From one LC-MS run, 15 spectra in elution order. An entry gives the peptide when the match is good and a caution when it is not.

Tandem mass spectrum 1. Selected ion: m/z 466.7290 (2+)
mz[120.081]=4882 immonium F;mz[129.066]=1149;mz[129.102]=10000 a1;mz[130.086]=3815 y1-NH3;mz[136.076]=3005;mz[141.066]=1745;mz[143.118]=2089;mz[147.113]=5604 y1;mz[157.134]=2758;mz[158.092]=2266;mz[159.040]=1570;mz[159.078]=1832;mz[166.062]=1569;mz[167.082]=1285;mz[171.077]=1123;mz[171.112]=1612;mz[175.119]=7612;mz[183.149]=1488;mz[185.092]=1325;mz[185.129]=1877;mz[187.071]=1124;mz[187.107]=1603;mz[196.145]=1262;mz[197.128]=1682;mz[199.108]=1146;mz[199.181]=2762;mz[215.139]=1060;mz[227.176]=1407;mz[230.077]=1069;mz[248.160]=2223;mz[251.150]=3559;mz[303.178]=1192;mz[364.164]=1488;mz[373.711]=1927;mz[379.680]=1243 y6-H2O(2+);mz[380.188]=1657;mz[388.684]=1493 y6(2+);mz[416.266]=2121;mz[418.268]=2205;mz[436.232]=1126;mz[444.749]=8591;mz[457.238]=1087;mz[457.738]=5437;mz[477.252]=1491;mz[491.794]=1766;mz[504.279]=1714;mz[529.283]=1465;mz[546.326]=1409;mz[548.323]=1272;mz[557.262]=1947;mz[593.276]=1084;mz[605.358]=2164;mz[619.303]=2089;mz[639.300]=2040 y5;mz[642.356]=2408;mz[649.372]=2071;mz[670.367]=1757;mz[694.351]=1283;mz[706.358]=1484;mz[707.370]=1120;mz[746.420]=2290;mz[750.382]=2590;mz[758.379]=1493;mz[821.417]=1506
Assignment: [Carbamyl]-LHSEFEK, probability 35%

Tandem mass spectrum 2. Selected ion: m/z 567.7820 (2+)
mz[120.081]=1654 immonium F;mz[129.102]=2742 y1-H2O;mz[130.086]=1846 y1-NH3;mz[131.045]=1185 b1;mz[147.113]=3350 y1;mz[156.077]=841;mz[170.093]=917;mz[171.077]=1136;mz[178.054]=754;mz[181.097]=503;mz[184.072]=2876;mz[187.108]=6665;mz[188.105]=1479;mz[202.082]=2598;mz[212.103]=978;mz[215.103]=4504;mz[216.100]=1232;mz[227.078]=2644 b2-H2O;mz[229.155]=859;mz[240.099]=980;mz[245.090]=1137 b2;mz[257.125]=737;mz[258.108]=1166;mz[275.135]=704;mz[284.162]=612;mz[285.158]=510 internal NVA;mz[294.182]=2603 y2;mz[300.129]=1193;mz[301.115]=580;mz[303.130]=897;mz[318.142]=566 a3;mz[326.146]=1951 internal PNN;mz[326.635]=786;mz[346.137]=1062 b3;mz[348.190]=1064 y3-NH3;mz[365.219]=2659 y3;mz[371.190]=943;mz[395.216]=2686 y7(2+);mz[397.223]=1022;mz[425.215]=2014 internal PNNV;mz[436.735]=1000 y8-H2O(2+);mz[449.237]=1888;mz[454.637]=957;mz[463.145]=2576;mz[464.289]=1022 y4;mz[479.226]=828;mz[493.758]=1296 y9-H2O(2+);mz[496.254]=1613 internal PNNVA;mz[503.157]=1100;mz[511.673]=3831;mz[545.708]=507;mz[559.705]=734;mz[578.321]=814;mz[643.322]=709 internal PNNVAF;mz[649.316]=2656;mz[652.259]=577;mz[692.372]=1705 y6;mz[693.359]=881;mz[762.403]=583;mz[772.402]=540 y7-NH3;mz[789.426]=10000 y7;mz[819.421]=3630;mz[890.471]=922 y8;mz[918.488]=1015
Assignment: [Carbamyl]-SNTPNNVAFK, probability 90%
Chemical formula: C48H75N15O17 | Matched intensity: 46% | Order not shown by the fragments: none

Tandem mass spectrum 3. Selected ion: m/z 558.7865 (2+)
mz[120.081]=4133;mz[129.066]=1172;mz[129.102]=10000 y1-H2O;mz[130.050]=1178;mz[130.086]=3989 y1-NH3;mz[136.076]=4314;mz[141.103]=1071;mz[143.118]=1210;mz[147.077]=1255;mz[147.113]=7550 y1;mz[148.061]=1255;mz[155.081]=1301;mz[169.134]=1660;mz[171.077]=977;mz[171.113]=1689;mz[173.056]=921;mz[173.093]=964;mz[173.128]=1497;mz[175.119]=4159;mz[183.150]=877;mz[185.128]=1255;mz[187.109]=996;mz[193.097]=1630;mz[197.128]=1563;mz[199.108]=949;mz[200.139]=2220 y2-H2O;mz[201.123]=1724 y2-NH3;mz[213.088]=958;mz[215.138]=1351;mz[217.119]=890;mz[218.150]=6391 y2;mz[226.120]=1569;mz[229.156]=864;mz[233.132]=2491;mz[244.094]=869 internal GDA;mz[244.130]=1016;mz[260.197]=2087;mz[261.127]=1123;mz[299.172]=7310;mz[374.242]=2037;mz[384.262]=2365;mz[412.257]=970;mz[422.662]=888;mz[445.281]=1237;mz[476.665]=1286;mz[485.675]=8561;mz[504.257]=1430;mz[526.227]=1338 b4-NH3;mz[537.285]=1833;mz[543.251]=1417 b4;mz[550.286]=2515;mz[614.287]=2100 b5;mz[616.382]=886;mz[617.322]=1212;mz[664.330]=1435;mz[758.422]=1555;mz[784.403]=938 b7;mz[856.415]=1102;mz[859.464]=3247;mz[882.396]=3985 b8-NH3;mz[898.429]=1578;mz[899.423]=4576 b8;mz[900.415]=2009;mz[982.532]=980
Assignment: [Carbamyl]-RVEDALGDAK, probability 75%

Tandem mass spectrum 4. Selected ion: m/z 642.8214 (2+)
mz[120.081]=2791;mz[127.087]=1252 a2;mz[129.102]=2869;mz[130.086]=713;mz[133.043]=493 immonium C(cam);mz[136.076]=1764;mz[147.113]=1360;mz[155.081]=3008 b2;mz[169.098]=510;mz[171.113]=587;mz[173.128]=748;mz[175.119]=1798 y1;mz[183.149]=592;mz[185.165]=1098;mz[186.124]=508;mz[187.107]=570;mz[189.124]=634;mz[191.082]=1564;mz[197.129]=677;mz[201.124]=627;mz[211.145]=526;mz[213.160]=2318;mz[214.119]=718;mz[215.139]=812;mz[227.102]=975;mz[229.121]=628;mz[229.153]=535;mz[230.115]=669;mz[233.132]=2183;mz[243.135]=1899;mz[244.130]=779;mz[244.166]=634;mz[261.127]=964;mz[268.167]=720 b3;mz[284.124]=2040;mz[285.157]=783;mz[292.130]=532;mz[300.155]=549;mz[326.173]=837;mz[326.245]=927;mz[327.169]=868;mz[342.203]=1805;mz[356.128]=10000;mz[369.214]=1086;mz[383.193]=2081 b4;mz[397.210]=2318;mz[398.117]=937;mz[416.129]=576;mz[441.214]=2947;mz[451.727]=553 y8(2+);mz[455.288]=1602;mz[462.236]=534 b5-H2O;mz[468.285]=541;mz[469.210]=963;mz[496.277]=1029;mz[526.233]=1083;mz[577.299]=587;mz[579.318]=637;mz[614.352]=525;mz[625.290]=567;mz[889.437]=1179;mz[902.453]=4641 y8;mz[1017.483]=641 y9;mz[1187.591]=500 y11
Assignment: PGLDPANC[Carbamidomethyl]SVVR, probability 75%

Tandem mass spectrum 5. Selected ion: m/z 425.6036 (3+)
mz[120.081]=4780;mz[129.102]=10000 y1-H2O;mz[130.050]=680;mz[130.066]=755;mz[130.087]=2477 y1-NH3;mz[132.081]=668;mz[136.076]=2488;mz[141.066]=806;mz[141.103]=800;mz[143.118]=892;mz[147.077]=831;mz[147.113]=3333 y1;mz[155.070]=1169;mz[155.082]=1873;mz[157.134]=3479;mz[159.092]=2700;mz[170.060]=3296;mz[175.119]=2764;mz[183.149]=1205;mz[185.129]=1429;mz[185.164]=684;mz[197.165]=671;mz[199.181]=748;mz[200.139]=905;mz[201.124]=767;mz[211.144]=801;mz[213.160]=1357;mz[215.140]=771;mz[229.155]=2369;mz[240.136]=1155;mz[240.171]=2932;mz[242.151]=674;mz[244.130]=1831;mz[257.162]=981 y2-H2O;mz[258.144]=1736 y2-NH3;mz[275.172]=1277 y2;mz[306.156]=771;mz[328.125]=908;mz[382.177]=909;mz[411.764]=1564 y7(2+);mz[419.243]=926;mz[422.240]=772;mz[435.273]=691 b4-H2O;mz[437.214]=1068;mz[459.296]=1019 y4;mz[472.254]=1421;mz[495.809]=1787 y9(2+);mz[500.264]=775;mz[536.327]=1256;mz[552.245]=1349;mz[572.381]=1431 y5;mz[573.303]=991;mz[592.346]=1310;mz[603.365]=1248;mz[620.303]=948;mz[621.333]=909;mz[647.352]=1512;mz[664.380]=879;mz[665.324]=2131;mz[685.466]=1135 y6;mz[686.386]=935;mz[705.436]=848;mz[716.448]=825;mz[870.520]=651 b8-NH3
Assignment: [Carbamyl]-KIPAHLLAIQK, probability 70%; or K[Carbamyl]IPAHLLAIQK, probability 20%
The peaks do not settle the modification site.

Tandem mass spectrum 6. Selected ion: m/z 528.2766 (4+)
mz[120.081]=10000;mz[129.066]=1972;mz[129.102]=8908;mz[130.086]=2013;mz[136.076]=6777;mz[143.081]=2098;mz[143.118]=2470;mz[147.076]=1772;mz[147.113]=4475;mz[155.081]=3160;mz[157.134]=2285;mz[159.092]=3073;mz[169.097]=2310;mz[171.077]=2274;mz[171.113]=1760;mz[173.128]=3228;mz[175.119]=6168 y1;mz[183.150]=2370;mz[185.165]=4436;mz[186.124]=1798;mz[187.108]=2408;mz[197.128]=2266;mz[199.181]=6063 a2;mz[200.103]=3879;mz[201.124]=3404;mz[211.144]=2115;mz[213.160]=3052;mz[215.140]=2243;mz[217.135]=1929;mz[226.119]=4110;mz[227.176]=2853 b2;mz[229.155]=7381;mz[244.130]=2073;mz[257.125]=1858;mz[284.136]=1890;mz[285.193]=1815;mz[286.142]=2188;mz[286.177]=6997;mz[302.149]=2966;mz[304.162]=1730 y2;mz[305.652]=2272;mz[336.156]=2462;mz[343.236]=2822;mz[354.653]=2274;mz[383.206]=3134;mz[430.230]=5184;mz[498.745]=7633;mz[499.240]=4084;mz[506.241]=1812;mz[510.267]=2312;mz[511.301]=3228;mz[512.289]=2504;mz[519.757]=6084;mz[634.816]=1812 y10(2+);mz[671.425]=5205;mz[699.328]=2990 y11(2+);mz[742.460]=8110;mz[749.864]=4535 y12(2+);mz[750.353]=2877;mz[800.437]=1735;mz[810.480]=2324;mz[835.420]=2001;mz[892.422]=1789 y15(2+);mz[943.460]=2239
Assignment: ILVDAVTEAQELKEHEER as its M+1 isotope, probability 90%
Chemical formula: C90H149N25O33 | Matched intensity: 13% | Order not shown by the fragments: D4-V6, A9-E16

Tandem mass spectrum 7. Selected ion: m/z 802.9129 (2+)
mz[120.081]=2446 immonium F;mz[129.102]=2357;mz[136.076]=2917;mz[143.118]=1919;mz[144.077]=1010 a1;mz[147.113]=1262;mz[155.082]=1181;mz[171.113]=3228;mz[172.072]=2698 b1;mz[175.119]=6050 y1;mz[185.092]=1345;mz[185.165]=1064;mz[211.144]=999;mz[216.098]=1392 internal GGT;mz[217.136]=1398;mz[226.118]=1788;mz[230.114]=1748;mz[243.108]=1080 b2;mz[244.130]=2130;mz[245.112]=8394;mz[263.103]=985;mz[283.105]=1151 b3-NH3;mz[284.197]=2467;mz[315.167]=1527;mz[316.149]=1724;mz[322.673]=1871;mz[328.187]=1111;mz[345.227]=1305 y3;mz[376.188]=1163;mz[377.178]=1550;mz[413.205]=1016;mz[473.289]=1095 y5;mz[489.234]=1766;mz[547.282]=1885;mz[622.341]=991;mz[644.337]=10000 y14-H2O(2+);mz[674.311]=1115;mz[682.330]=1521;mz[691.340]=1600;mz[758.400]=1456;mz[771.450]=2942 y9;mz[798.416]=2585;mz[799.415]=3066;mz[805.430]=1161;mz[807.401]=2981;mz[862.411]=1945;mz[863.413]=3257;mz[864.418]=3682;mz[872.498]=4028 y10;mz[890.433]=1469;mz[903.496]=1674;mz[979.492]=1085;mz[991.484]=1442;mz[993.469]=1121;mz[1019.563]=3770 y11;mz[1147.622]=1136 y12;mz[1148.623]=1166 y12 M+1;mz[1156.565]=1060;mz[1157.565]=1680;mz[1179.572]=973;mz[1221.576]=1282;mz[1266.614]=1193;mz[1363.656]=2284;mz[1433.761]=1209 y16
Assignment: [Carbamyl]-QAGGTQFTGGALGAAVR, probability 90%
Chemical formula: C67H109N23O23 | Matched intensity: 32% | Order not shown by the fragments: G3-T5, G9-L12, G13-A14, A15-V16

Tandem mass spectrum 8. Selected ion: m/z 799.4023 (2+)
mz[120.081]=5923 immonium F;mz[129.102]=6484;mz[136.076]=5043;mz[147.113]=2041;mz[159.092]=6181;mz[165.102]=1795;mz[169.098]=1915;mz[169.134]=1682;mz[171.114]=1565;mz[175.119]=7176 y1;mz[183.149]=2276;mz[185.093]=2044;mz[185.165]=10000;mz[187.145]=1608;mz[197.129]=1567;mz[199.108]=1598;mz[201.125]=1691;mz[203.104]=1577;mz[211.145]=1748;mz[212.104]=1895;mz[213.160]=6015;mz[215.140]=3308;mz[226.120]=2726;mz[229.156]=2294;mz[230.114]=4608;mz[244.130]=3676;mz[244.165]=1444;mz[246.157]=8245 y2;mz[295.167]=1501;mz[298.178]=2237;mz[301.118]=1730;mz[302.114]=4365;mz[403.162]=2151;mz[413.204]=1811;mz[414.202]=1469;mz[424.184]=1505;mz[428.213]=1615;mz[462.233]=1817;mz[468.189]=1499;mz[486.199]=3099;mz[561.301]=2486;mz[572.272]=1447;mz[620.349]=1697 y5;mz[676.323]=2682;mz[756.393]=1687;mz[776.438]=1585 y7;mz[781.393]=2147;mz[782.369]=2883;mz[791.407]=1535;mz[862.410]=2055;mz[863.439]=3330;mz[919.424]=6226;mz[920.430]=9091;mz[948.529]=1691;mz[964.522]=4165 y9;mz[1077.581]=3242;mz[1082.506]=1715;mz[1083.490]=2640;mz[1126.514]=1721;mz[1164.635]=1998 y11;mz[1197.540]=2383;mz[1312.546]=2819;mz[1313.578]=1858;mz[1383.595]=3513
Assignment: GC[Carbamidomethyl]AGSSITSGVLFNAR as its M+1 isotope, probability 70%

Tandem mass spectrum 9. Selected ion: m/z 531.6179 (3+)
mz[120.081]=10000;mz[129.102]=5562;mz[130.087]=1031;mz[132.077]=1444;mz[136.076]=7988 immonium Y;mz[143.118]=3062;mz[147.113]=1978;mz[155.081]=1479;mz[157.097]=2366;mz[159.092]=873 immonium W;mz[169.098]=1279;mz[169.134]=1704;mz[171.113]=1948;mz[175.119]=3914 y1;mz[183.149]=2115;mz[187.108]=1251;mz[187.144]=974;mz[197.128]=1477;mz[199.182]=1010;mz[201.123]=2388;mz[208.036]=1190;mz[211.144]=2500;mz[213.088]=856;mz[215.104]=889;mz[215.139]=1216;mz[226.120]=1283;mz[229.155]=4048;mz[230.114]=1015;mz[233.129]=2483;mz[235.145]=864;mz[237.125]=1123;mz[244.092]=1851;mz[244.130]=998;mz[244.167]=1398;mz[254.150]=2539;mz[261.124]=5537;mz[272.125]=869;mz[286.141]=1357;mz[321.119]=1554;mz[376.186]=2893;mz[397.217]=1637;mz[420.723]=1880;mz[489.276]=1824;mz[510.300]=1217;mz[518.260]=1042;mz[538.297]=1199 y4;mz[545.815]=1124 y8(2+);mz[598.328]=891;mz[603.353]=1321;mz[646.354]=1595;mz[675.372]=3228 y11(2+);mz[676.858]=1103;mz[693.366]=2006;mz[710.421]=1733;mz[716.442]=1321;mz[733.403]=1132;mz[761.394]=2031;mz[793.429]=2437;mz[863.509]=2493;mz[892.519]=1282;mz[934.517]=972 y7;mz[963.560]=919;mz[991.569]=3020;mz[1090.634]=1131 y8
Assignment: NQGTTRPWLSYIR as its M+1 isotope, probability 55%

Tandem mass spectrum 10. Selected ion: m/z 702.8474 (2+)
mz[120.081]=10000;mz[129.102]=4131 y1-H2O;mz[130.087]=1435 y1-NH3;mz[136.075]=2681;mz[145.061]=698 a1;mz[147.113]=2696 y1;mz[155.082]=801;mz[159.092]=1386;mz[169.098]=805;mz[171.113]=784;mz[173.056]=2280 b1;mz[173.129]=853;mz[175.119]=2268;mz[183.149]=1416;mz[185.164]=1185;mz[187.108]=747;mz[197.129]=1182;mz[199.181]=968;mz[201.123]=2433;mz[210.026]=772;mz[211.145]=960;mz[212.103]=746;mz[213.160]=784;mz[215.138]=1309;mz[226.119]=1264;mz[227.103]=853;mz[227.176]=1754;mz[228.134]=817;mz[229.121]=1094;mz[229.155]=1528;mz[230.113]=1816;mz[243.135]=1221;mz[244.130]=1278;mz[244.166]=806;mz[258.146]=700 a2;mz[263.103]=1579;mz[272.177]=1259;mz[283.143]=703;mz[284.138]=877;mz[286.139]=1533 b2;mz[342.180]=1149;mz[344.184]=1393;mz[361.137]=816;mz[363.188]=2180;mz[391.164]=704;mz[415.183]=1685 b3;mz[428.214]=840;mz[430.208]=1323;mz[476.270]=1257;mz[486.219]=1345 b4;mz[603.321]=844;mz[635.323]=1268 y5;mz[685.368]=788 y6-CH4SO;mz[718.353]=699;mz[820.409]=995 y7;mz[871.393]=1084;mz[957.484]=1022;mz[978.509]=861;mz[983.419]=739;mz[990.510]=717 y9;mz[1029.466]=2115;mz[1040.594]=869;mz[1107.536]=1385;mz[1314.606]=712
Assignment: [Carbamyl]-ELEAVANPIMM[Oxidation]K, probability 45%; or [Carbamyl]-ELEAVANPIM[Oxidation]MK, probability 40%
The peaks do not settle the modification site.

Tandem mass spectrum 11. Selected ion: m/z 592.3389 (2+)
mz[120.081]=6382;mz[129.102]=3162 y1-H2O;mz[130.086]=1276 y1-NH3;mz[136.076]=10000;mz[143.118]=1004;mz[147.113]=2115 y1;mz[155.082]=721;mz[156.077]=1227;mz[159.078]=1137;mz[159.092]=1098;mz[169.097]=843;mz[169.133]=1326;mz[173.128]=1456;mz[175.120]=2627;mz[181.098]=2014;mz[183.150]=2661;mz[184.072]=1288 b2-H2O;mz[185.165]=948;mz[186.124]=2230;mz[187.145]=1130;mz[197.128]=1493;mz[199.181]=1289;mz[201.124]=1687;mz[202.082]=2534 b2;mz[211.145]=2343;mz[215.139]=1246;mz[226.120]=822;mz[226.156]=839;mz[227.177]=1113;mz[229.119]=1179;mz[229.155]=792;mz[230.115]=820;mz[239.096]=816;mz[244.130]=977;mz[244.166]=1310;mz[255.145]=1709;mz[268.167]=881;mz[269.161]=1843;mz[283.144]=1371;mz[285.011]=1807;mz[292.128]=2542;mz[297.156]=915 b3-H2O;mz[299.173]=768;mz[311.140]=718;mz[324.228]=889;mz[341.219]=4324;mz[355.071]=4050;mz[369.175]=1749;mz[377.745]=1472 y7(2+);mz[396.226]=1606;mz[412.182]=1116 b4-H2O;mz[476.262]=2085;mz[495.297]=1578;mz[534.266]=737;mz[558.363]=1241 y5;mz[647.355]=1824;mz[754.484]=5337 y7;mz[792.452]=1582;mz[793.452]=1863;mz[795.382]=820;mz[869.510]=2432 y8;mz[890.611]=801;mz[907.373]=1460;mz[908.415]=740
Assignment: [Carbamyl]-GTLDPVAQVLK, probability 70%

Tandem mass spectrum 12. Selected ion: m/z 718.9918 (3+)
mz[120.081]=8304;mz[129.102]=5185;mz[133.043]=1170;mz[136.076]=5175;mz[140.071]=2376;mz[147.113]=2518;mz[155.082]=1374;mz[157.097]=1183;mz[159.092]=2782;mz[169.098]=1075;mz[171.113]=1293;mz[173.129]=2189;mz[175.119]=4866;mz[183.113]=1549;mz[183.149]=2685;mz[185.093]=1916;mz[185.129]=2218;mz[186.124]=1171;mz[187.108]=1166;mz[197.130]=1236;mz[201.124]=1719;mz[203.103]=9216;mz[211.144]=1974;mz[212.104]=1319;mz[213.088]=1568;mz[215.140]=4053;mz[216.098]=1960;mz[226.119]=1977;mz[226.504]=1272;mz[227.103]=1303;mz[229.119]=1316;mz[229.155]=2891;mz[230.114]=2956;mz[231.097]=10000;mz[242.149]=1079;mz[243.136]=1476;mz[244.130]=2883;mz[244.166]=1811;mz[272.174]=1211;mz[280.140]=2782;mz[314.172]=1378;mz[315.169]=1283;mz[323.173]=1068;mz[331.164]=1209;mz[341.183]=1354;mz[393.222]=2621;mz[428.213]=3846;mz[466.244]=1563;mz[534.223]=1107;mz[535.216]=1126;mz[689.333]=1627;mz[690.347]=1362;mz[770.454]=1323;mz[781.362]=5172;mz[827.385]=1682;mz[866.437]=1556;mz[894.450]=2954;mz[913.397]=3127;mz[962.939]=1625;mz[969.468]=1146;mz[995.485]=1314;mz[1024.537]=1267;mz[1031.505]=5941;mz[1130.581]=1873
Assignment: not identified

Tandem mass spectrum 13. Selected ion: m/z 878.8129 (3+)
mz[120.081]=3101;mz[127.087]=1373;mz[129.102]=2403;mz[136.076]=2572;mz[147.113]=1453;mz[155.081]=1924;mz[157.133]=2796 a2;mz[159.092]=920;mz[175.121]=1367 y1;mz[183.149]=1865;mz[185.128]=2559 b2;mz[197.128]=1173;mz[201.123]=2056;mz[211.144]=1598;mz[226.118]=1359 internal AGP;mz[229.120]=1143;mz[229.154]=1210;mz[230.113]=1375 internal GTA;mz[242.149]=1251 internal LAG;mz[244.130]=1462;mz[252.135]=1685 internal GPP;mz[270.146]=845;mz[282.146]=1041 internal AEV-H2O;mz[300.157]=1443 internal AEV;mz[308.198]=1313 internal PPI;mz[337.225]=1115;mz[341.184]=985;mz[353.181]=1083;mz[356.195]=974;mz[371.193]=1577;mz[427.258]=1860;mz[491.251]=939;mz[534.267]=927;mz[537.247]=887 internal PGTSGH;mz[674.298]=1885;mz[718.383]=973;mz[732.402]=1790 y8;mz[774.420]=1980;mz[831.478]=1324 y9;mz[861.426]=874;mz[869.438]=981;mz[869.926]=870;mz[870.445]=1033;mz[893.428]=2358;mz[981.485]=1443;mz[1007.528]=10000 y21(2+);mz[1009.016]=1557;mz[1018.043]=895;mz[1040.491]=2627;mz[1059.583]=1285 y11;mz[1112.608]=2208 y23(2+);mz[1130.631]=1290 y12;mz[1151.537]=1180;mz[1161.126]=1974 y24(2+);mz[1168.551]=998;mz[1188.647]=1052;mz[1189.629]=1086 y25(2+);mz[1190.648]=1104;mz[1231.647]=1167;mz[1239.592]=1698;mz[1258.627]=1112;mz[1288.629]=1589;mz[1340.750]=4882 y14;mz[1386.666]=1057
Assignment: ALAGPPIPGTSGHHPLAEVVGTALTGGR as its M+1 isotope, probability 90%
Chemical formula: C116H189N35O35 | Matched intensity: 41% | Order not shown by the fragments: A1-L2, P6-I7, P8-H14, P15-L16, E18-V19, G21-G27

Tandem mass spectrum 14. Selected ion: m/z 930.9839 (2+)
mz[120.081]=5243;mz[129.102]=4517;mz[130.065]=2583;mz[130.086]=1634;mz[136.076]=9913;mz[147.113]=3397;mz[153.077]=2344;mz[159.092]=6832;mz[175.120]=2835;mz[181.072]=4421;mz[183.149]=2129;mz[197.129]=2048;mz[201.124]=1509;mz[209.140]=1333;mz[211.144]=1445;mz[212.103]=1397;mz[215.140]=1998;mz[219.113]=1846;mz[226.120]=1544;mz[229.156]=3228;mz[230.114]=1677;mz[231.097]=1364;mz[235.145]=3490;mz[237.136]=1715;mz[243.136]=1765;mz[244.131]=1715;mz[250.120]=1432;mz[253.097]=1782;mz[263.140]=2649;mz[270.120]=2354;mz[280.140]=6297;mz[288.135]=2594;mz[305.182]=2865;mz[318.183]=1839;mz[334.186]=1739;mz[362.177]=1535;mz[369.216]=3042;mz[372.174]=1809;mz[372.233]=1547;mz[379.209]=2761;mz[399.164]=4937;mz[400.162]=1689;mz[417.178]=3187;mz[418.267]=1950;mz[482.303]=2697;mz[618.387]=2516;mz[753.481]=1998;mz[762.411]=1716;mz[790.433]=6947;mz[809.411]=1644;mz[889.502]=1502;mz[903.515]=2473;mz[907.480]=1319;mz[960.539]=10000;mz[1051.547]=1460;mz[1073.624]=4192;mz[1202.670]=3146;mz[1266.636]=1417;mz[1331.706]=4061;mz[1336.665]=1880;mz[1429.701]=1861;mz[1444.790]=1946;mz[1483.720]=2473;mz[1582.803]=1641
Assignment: no confident match

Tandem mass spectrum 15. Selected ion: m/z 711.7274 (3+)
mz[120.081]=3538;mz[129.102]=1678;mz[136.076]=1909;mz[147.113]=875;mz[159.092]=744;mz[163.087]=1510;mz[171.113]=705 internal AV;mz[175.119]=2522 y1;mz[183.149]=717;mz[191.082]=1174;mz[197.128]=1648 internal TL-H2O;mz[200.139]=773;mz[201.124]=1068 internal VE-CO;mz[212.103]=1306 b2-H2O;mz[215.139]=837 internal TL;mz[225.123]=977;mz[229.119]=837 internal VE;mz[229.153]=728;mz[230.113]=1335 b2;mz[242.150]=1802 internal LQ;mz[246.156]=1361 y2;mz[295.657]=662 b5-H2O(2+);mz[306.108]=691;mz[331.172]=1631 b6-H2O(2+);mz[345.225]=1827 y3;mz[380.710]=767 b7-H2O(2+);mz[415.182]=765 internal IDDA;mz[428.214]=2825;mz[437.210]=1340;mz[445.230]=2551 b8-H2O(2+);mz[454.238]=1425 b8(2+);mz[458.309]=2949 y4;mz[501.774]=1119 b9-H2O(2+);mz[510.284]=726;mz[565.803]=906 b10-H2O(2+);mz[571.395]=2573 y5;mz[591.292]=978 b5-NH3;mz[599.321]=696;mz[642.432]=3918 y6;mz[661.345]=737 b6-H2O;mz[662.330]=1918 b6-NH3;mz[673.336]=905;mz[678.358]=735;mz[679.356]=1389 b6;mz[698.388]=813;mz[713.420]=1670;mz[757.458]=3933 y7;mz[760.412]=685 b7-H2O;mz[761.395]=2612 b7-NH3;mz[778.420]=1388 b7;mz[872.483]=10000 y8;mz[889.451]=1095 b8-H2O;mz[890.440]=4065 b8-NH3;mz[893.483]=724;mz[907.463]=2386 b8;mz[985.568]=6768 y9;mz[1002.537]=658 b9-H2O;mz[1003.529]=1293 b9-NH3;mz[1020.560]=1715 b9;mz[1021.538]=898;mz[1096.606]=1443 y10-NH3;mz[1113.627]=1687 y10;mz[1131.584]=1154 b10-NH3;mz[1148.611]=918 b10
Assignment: QTLQHAVELQIDDALLVAR, probability 99%
Chemical formula: C93H157N27O30 | Matched intensity: 75% | Order not shown by the fragments: Q1-T2, L3-A6

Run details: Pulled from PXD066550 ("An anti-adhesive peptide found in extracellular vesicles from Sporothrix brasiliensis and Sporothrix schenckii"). The biological material was derived from Sporothrix sp. Digestion protease: trypsin. Acquisition details: instrument Orbitrap Exploris 480, fragmentation HCD.